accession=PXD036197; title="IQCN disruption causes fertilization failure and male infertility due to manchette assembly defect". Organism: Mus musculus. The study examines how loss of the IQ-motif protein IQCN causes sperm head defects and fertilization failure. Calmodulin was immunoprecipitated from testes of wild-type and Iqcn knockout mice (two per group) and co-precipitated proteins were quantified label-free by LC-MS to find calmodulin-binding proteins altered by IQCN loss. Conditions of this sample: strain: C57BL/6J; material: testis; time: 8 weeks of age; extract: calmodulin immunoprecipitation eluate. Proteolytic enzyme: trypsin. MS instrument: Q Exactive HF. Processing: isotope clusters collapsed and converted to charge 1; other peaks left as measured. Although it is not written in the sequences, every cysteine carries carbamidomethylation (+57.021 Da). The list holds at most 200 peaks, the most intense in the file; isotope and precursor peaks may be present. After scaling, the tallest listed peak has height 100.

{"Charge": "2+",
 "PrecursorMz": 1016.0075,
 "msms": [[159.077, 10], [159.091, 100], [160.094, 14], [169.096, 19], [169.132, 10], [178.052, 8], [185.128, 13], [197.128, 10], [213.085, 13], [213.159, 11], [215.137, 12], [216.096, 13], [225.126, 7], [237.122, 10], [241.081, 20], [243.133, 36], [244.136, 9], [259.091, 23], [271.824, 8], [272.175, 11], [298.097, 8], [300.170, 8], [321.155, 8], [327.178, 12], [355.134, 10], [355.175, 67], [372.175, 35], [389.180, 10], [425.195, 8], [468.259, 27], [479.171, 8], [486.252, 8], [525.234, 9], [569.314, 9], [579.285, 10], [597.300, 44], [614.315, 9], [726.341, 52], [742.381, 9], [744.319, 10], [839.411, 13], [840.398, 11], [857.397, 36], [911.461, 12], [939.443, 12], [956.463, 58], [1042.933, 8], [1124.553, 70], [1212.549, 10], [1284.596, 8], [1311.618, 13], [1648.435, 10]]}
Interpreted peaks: y2 237.12, b2 213.16, b5 486.25, b6 614.32, b8 857.40, b9 956.46, b11 1124.55, b9-NH3 939.44, internal PAW 355.18, internal LEE 372.18, internal PAWL 468.26, internal PAWLE 597.30, internal PAWLEE 726.34, imm W 159.09, imm W M+1 160.09
Peptide call: VLSDAQQDVPAWLEEIAF 0.90
Modifications: none
Calculated mass: 2029.9997 Da
Backbone bonds with an ion: 7 of 17
Source protein: ATP-dependent RNA helicase DDX4 (Ddx4, Q61496)
Organism: Mus musculus
Measured neutral mass: 2030.000 Da
Specificity: one end was not made by the enzyme